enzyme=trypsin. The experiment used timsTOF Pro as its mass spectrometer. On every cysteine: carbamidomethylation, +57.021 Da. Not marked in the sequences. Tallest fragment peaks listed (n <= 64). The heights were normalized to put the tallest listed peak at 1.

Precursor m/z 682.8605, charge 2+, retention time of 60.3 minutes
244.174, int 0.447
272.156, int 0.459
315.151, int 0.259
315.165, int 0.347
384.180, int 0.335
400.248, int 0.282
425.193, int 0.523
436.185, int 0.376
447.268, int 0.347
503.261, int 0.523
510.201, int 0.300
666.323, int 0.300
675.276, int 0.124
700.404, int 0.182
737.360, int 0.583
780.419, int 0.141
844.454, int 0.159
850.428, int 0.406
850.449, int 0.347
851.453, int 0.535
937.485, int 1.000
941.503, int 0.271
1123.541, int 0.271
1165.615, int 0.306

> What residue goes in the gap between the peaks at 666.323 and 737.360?
gap=71.037; residue=alanine (A); residue mass=71.037

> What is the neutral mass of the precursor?
Taking the proton mass 1.00728 off the m/z and then multiplying by 2 gives 1363.706 Da.

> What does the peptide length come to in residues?
Its length is 12 residues.

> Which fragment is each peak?
503.26: y4, 666.32: y5 +Y, 737.36: y6 +A, 850.45: y7 +L, 937.49: y8 +S, 315.17: b3 +LSN, 844.45: b8-H2O, 272.16: internal-SLA

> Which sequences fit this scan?
LSNISLAYQMPK
Confidence: probable, 90%

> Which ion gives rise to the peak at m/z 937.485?
Peak m/z 937.485 -> y8: the last 8 residues (SLAYQMPK), charge 1+.

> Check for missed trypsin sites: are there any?
The peptide contains none.